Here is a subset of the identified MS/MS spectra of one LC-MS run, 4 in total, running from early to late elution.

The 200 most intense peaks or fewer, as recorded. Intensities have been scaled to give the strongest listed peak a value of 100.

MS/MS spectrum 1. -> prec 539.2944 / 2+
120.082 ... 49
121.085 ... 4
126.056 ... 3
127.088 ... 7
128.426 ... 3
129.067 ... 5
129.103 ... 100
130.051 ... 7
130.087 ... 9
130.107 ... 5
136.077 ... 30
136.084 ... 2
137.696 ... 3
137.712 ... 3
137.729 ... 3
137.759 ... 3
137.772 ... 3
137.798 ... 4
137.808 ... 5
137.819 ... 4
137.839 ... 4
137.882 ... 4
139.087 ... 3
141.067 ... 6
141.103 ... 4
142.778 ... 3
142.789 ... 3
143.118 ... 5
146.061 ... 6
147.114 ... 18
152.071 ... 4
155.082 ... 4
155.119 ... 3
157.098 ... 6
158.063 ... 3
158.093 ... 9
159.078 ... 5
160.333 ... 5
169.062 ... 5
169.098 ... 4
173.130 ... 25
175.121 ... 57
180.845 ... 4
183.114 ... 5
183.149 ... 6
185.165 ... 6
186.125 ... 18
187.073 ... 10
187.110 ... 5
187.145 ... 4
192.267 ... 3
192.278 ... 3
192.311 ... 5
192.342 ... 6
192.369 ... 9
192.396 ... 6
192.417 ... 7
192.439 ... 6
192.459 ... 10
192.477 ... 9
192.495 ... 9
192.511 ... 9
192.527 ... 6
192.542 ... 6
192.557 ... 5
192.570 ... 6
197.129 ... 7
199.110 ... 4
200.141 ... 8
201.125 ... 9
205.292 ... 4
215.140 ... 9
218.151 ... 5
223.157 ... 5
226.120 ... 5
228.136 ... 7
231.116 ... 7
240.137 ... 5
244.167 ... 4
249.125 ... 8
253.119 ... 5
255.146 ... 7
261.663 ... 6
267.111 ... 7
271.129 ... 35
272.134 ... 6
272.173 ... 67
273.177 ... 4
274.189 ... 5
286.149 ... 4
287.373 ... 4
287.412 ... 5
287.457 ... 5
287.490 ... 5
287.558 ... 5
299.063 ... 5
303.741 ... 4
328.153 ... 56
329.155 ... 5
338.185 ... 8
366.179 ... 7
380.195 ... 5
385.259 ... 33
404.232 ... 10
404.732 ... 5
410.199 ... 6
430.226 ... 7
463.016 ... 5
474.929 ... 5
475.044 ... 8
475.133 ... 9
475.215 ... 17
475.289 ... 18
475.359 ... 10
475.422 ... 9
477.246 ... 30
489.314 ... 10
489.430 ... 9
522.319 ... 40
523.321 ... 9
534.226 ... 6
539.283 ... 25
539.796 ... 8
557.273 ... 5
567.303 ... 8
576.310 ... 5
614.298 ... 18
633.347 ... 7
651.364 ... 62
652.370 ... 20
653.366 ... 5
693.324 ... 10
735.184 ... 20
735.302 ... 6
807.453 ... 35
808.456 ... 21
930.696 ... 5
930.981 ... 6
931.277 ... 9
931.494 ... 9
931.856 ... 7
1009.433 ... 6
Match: [+27.9949]-IEGVEHLPR (very likely)
Matched intensity: 37%
Precursor neutral mass: 1076.574 Da
Assigned peaks:
- y_2, 272.173
- y_5, 651.364
- y_1, 175.121
- b_3, 328.153
- y_4, 522.319
- y_7, 807.453
- b_2, 271.129
- y_3, 385.259
- internal EHLP, 477.246
- y_7+i, 808.456
- y_5+i, 652.370
- y_7^2, 404.232
- b_6, 693.324
- y_4+i, 523.321
- y_1-17, 158.093
- y_2-17, 255.146
- y_5-18, 633.347
- internal VEH, 366.179
- b_2+i, 272.134
- y_4^2, 261.663
- b_2-18, 253.119
- internal EHL, 380.195
- b_3+i, 329.155
- y_7^2+i, 404.732
- y_2+i, 273.177

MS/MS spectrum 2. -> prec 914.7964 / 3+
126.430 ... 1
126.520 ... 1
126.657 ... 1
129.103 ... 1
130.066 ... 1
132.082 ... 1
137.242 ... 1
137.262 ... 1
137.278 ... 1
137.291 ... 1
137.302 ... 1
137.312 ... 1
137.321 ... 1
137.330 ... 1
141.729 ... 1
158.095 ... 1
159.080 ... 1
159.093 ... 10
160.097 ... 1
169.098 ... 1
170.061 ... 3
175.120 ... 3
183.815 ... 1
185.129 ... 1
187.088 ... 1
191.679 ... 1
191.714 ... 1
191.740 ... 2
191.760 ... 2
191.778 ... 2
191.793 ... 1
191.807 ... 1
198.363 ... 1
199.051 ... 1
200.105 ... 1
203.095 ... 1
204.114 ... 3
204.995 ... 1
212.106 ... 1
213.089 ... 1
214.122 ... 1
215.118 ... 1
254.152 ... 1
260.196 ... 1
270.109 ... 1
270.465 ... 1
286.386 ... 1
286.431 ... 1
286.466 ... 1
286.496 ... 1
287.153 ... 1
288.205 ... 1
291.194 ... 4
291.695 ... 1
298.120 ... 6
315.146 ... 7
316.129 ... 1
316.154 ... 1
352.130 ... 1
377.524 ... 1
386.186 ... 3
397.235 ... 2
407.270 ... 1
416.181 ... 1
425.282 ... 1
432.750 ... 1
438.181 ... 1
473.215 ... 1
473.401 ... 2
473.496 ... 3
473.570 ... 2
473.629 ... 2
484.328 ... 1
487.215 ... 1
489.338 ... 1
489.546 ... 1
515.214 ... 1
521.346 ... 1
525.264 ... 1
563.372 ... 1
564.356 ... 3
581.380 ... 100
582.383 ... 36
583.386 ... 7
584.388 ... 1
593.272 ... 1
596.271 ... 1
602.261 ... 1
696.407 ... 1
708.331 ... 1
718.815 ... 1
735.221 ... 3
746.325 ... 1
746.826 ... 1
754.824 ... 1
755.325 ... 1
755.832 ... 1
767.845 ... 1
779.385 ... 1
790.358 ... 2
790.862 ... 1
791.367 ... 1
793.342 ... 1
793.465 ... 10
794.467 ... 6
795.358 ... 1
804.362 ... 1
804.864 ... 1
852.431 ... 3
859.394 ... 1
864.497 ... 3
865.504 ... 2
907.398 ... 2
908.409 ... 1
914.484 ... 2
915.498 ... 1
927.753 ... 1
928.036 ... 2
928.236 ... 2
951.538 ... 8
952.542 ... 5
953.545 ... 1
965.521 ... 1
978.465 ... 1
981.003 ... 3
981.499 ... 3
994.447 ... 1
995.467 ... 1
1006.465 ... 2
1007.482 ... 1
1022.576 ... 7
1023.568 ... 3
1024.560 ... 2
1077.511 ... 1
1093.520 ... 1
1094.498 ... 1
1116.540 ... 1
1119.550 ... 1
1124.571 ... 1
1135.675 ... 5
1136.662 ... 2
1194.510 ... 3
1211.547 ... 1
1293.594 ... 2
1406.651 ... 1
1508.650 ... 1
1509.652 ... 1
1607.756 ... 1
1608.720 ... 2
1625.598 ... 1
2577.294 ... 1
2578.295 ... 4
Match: WQASEPAHSVN[+0.9840]GEGGVLASAPDPPVLR (very likely)
Matched intensity: 69%
Precursor neutral mass: 2741.367 Da
Assigned peaks:
- y_5, 581.380
- y_5+i, 582.383
- immonium W, 159.093
- y_7, 793.465
- y_9, 951.538
- y_5+2i, 583.386
- b_2, 315.146
- y_10, 1022.576
- b_2-17, 298.120
- y_7+i, 794.467
- y_11, 1135.675
- y_9+i, 952.542
- y_5^2, 291.194
- y_1, 175.120
- b_3, 386.186
- y_5-17, 564.356
- y_8, 864.497
- b_8, 907.398
- y_7^2, 397.235
- y_8+i, 865.504
- y_4, 484.328
- b_15^2+i, 755.325
- b_10, 1093.520
- b_15-17^2, 746.325
- b_15^2, 754.824
- immonium W+i, 160.097
- internal PD, 213.089
- b_16^2+i, 804.864
- internal LA, 185.129
- b_8+i, 908.409
- b_5, 602.261
- b_16-18^2, 795.358
- b_16^2, 804.362
- internal PPVL, 407.270
- b_15+i, 1509.652
- b_15, 1508.650
- y_9+2i, 953.545
- y_6, 696.407
- y_2, 288.205
- y_5^2+i, 291.695
- b_9, 994.447
- y_5+3i, 584.388
- b_15-17^2+i, 746.826
- a_2, 287.153
- internal QASE, 416.181
- b_15^2+2i, 755.832
- y_8^2, 432.750
- b_11-17^2, 596.271
- internal QA, 200.105
- b_4, 473.215
- internal GGV, 214.122
- internal PA, 169.098
- y_1-17, 158.095

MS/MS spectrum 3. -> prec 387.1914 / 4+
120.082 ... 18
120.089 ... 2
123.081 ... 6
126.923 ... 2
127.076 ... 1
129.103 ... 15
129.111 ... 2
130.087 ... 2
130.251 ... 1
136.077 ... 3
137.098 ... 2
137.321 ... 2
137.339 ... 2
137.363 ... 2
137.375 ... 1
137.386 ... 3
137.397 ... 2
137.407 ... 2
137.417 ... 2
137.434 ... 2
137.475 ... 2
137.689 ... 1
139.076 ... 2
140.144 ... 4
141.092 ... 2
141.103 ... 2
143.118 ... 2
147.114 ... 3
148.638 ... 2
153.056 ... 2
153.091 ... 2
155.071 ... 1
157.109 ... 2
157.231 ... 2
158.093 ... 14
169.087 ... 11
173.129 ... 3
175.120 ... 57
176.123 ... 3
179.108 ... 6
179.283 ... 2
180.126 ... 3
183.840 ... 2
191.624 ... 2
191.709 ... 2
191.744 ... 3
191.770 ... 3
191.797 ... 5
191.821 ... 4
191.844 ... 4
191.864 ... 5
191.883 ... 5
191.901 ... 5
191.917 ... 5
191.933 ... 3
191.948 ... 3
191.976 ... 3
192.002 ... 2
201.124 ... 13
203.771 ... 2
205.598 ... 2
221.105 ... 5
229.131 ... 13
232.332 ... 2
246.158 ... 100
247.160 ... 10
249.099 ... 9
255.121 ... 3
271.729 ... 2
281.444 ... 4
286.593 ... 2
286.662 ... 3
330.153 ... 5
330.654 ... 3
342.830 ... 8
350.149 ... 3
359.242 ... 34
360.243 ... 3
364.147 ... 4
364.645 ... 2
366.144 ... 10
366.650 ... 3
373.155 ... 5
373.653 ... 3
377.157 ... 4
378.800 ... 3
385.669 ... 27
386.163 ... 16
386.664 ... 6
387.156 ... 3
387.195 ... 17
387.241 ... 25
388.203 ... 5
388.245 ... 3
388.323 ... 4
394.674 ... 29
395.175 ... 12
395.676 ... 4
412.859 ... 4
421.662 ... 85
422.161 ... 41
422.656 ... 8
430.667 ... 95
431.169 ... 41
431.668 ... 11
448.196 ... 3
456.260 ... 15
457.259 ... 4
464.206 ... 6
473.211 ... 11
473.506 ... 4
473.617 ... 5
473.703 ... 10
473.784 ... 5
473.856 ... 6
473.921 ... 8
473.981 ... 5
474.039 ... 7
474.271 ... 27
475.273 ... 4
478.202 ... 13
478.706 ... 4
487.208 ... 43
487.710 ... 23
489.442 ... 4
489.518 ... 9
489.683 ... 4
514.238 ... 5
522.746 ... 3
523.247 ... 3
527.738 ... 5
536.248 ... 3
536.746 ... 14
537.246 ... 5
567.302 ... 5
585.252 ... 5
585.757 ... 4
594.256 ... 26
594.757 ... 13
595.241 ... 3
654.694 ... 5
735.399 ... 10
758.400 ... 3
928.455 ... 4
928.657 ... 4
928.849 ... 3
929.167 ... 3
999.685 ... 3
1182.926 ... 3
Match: EHQALQDLVDLAR with a calcium ion in place of two protons (+37.947 Da); the site is not settled (very likely)
Precursor neutral mass: 1544.736 Da
Assigned peaks:
- y_2, 246.158
- b_7^2, 430.667
- b_7-18^2, 421.662
- y_1, 175.120
- b_8^2, 487.208
- b_7-18^2+i, 422.161
- b_7^2+i, 431.169
- y_3, 359.242
- y_4, 474.271
- b_10^2, 594.256
- b_8^2+i, 487.710
- y_4-18, 456.260
- b_9^2, 536.746
- y_1-17, 158.093
- b_10^2+i, 594.757
- y_2-17, 229.131
- b_8-18^2, 478.202
- b_7^2+2i, 431.668
- y_2+i, 247.160
- b_9-18^2, 527.738
- b_6^2, 373.155
- b_10-18^2, 585.252
- b_9^2+i, 537.246
- y_4+i, 475.273
- b_8-18^2+i, 478.706
- b_10-18^2+i, 585.757
- b_6-18^2, 364.147
- y_3+i, 360.243
- y_1+i, 176.123
- y_3^2, 180.126
- y_1-18, 157.109
- b_6-18^2+i, 364.645

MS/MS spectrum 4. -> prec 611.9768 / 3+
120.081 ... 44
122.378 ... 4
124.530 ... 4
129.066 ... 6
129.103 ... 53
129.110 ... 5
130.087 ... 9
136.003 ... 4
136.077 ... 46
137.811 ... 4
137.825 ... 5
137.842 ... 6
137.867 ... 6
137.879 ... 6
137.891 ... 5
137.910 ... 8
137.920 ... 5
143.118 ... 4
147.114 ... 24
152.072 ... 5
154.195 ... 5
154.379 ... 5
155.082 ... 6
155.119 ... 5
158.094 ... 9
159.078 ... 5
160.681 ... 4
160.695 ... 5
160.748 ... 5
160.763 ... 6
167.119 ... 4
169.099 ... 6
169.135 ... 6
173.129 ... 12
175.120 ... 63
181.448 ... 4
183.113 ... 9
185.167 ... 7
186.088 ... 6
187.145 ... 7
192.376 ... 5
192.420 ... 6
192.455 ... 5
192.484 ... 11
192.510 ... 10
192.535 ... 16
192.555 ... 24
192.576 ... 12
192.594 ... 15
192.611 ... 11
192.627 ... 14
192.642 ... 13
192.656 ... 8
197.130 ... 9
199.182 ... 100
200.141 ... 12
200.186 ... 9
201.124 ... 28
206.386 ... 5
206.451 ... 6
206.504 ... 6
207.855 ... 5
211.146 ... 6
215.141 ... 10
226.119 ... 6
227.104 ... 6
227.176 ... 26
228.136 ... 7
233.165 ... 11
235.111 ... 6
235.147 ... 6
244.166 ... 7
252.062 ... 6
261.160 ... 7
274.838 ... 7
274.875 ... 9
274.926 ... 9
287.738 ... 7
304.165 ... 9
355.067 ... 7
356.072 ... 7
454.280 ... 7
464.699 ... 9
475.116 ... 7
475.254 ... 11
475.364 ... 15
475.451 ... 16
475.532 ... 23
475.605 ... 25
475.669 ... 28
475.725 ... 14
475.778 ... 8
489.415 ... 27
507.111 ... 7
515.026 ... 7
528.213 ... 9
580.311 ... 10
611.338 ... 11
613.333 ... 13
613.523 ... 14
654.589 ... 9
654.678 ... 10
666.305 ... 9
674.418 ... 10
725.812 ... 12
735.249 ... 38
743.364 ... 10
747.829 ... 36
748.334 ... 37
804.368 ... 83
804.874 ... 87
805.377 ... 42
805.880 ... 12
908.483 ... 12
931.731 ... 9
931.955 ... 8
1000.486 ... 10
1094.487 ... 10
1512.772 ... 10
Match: LILYNDGDSLQYIER with a sodium ion in place of a proton (+21.982 Da) (unlocalised) (very likely)
Precursor neutral mass: 1832.909 Da
Assigned peaks:
- a_2, 199.182
- y_13^2+i, 804.874
- y_13^2, 804.368
- y_1, 175.120
- immonium Y, 136.077
- y_13^2+2i, 805.377
- y_12^2+i, 748.334
- y_12^2, 747.829
- b_2, 227.176
- y_13^2+3i, 805.880
- y_7, 908.483
- y_4, 580.311
- y_1-17, 158.094
- a_2+i, 200.186
- y_11^2, 666.305
- y_2, 304.165

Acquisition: Biological source: Homo sapiens. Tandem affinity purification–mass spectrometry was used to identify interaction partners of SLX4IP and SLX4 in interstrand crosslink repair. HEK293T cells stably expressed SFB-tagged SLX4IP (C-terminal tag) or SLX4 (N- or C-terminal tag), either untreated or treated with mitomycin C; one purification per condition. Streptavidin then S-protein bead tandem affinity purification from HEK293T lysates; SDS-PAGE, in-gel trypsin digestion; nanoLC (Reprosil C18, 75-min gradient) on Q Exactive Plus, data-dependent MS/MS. Recorded for this sample: strain: HEK293T; material: cells; treatment: untreated; extract: tandem affinity purification (streptavidin and S-protein beads). Digestion was done with trypsin. Fragmented by HCD.